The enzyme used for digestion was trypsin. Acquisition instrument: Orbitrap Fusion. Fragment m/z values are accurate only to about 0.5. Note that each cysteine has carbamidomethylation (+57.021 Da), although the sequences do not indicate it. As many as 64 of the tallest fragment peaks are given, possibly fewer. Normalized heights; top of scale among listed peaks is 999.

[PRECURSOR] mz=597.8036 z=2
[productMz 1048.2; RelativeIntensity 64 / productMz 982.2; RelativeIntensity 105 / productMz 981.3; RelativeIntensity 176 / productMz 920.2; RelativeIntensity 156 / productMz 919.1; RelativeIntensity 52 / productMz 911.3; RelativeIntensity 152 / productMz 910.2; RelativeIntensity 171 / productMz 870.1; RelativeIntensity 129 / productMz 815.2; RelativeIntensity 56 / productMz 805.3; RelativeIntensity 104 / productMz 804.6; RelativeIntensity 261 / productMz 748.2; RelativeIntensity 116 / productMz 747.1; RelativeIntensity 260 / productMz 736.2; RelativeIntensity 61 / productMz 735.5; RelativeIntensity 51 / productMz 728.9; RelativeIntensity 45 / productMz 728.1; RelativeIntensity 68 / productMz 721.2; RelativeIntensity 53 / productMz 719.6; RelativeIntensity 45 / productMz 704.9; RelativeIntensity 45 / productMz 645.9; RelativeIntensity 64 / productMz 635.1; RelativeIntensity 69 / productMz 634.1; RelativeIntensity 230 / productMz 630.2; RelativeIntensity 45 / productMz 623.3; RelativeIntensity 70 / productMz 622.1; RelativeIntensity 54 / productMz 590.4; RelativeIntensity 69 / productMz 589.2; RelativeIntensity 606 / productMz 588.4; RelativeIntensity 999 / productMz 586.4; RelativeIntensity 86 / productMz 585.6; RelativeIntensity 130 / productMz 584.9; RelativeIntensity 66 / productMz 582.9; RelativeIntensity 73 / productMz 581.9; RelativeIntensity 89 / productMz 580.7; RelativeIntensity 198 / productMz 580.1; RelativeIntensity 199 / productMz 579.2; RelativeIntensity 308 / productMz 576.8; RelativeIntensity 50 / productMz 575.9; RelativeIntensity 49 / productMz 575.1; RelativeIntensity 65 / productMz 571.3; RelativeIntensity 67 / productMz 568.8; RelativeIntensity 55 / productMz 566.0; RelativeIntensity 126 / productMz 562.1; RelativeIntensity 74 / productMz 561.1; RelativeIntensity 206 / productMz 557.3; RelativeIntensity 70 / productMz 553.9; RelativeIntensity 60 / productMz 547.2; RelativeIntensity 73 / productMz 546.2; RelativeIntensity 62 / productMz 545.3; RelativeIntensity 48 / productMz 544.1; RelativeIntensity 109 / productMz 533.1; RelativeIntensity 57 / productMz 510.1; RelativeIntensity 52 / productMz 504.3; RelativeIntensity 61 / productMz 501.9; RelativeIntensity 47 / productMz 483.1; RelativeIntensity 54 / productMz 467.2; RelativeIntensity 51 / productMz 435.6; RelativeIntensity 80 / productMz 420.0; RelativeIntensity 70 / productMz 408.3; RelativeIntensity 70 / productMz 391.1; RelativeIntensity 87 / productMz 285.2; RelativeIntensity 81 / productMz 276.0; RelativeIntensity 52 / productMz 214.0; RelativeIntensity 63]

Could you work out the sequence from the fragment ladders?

The precursor is at m/z 597.8036, its charge is 2+, and its neutral mass is 1193.593 Da.

The y ions, taken from the C-terminus, build up from water plus a proton (19.018):
y2 276.0: +257.0 = a gap consistent with A + W, or C(+57.02) + P, or E + K/Q, or R + T
y3 391.1: +115.1 = D
y? 547.2: +156.1 = a gap consistent with R, or G + V
y? 634.1: +86.9 = S
y? 747.1: +113.0 = L/I
y? 910.2: +163.1 = Y
y? 981.3: +71.1 = A
Gap from the last y ion to MH+: 213.3 = a gap consistent with G + R, or N + V

Starting from a proton (1.007), the b series reads from the N-terminus:
b2 214.0: +213.0 = a gap consistent with G + R, or N + V
b3 285.2: +71.2 = A
b5 561.1: +275.9 = a gap consistent with E + F, or E + M(+15.99), or L/I + Y
b? 1048.2: +487.1 = residues not identified by this step
Subtracting water and the last b ion from MH+: 128.4 = K/Q

Joining the ladders at b 1048.2 and y 276.0: 128.6 = E

Reading, N- to C-terminus: [gap 213.0]AYLS[gap 156.1]DE(K/Q) (unresolved stretches are given as masses). L stands for leucine or isoleucine, which have the same mass.

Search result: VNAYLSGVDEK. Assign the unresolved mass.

- VN: calculated 213.111, observed 213.0
- GV: calculated 156.090, observed 156.1
Total: 1193.593 Da calculated, 1193.593 Da from the precursor.

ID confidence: very high, 99%
Peaks accounted for: precursor-H2O 2+ (588.4); y7 (747.1); y6 (634.1); b5 (561.1); y9 (981.3); y8 (910.2); y7 isotope (748.2); b5-NH3 (544.1); y9 isotope (982.2); y3 (391.1); b3 (285.2); b5 isotope (562.1); y5 (547.2); a4 (420.0); y6 isotope (635.1); b10 (1048.2); b2 (214.0); y2 (276.0); b5-NH3 isotope (545.3); b6-H2O (630.2)